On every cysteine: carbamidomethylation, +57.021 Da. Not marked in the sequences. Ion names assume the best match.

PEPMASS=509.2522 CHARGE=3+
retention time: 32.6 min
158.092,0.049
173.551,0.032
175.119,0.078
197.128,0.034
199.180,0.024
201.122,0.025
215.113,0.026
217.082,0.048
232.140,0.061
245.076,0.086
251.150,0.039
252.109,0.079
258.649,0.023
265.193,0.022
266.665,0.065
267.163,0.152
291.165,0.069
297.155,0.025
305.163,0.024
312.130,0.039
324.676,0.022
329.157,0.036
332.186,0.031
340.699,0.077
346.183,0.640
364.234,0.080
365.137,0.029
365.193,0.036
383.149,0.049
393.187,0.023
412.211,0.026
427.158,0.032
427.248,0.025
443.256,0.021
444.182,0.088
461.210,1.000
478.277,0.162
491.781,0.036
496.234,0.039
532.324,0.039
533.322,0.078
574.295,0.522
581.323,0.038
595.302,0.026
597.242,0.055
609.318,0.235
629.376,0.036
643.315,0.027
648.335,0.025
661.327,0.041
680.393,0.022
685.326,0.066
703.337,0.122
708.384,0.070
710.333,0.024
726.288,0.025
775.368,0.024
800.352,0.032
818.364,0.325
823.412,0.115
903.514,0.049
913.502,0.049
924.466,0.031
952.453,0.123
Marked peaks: nothing assigned
Likeliest peptide: none found

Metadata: The peptides come from proteins digested with trypsin. Acquired on Orbitrap Fusion.